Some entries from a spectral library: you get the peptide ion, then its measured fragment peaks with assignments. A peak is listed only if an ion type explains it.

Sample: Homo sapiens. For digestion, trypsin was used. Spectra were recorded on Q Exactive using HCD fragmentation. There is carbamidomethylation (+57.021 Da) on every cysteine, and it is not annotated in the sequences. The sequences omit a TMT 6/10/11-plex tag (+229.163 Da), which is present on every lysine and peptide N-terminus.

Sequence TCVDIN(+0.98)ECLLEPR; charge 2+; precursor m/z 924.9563
112.087 6 immonium R-NH3
133.043 4 immonium C(cam)
158.093 4 y1-NH3
175.119 21 y1
230.171 41 tag ion
245.077 3 internal-N(+0.98)E
246.128 6 internal-CL-CO
255.146 24 y2-NH3
260.107 3 internal-CV
272.172 100 y2
274.122 4 internal-CL
290.081 6 internal-EC
303.223 10 a1
331.219 11 b1
375.134 5 internal-CVD
387.207 4 internal-CLL
403.165 5 internal-ECL
463.255 5 a2
491.250 17 b2
516.249 3 y8(2+)
562.324 7 a3
590.319 8 b3
705.347 59 b4
787.416 13 y6
818.432 28 b5
898.447 6 y7-H2O
916.459 54 y7
933.460 26 b6
1031.487 24 y8
1062.502 15 b7
1144.571 21 y9
1222.535 15 b8
1335.616 6 b9
1448.709 4 b10
P(correct): 99%

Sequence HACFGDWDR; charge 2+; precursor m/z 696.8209
110.071 15 immonium H
120.081 5 immonium F
158.093 10 y1-NH3
159.092 28 immonium W
175.119 87 y1
230.171 97 tag ion
232.075 6 internal-AC
273.120 11 y2-NH3
290.146 6 y2
302.114 10 internal-DW
339.235 21 a1
367.230 44 b1
410.272 6 a2
438.267 26 b2
459.211 6 b6(2+)
476.226 100 y3
480.155 6 internal-CFGD
570.304 7 a3
598.298 18 b3
648.274 8 y5
717.372 8 a4
745.368 7 b4
795.343 7 y6
802.389 7 b5
917.416 45 b6
955.374 11 y7
1026.411 33 y8
1218.518 8 b8
P(correct): 99%